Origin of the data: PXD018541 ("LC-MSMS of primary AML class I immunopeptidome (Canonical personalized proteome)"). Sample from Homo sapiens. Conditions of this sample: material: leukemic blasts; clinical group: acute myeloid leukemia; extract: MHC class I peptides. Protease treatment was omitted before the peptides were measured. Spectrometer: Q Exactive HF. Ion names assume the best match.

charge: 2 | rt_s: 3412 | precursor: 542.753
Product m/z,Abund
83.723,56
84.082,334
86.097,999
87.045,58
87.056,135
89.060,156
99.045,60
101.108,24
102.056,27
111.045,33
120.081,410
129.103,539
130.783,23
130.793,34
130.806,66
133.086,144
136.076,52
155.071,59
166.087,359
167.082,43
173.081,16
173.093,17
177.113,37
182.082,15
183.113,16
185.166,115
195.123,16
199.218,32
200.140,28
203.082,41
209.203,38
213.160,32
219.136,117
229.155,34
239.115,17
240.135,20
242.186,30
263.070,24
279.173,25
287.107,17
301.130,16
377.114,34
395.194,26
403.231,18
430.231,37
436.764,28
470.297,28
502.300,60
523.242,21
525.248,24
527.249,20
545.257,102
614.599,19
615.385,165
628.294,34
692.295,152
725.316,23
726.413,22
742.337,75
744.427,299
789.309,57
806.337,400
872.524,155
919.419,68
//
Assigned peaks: {"84.08": "imm(K-NH3)", "86.10": "imm(L/I)", "87.06": "imm(N)", "101.11": "a1", "102.06": "imm(E)", "120.08": "imm(F)", "166.09": "y1", "173.09": "internal TA", "263.07": "internal DM(+15.99)", "279.17": "y2", "377.11": "internal DM(+15.99)N", "430.23": "b4", "527.25": "b5-H2O", "545.26": "b5", "628.29": "b6-CH4SO", "692.30": "b6", "742.34": "b7-CH4SO", "789.31": "b7-NH3", "806.34": "b7", "919.42": "b8"}
ID: KTAEDM(+15.99)NLF (confidence 0.98)
Modifications: oxidation on M6; Molecular formula: C46H73N11O17S; Calculated monoisotopic mass: 1083.4907 Da; Matched intensity: 54%; Bonds covered: 5 of 8; Source protein: Acyl-CoA 6-desaturase (FADS2, O95864); Taxon: Homo sapiens; Measured neutral mass: 1083.491 Da; Order not fixed by the main ion series: K1-E4